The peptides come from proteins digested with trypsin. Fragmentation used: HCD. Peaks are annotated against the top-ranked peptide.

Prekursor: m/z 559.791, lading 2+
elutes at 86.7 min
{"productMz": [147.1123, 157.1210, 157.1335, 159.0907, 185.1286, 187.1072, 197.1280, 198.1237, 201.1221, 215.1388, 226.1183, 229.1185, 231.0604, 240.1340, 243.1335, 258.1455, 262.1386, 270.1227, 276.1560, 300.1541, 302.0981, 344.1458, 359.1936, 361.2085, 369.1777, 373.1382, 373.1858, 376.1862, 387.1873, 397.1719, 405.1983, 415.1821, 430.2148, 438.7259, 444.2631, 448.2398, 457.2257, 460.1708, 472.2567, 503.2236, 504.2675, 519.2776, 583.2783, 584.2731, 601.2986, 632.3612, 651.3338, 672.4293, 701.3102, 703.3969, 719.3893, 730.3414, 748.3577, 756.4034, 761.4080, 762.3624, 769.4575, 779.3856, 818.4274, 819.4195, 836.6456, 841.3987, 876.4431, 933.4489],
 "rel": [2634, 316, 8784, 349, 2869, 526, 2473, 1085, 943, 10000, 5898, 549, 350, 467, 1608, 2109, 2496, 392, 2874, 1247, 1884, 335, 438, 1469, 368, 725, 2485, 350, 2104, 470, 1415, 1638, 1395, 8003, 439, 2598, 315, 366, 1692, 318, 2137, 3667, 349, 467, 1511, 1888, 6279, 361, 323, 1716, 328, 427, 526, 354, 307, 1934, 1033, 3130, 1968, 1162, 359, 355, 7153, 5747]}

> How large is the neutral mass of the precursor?
1117.567 Da, i.e. (m/z − 1.00728) × 2.

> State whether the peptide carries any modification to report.
Negative.

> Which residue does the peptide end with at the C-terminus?
K, that is, lysine.

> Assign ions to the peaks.
147.1123 is y(1); 276.1560 is y(2); 405.1983 is y(3); 504.2675 is y(4); 651.3338 is y(5); 779.3856 is y(6); 876.4431 is y(7); 438.7259 is y(7)++; 243.1335 is b(2); 258.1455 is y(2)-H2O; 387.1873 is y(3)-H2O; 762.3624 is y(6)-NH3; 430.2148 is y(7)-NH3++; 215.1388 is a(2); 198.1237 is int. PQ-CO; 201.1221 is int. VE-CO; 226.1183 is int. PQ; 229.1185 is int. VE; 373.1858 is int. PQF; 376.1862 is int. FVE; 472.2567 is int. PQFV; 601.2986 is int. PQFVE; 730.3414 is int. PQFVEE

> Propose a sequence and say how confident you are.
ELPQFVEEK [99%]